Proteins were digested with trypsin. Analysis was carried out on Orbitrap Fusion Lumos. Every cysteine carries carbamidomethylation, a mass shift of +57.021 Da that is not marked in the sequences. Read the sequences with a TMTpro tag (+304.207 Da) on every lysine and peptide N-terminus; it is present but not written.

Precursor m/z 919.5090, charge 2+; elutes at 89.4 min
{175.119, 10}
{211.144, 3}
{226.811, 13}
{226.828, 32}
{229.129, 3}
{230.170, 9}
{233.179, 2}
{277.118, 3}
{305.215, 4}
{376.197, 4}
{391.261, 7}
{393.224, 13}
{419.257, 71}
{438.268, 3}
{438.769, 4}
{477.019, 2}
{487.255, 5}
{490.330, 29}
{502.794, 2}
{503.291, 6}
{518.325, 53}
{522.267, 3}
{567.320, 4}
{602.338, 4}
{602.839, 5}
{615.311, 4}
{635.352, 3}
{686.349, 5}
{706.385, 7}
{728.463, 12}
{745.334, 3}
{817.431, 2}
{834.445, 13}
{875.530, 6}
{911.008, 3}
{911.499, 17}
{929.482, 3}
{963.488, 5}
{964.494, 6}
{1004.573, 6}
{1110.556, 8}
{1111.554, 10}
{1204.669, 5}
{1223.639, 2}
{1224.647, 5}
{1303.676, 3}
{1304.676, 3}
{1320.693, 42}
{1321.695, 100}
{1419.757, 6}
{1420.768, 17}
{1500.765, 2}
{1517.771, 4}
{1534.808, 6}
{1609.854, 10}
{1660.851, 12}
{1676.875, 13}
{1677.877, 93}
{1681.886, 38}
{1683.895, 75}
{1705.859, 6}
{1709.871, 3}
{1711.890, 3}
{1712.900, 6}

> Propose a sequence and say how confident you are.
NVPLFEQALEFAR - high

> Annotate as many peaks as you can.
419.257: b1 | 518.325: b2 | 1320.693: y11 | 490.330: a2 | 393.224: y3 | 834.445: y7 | 728.463: b4 | 175.119: y1 | 1111.554: y9 iso1 | 1110.556: y9 | 391.261: a1 | 706.385: y6 | 1419.757: y12 | 875.530: b5 | 1004.573: b6 | 964.494: y8 iso1 | 963.488: y8 | 686.349: int(PLFEQA) | 487.255: int(PLFE) | 615.311: int(PLFEQ) | 376.197: y3-NH3 | 305.215: tag ion | 522.267: y4 | 1304.676: y11-NH3 iso1 | 635.352: y5 | 1303.676: y11-NH3 | 229.129: y2-NH3 | 1223.639: y10

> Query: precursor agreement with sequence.
The m/z calculates to 919.5102, so the error is -1.3 ppm.

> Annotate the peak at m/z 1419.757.
m/z 1419.757 is labelled y12, which refers to the last 12 residues (VPLFEQALEFAR), charge 1+.

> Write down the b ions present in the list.
b1, b2, b4, b5 and b6.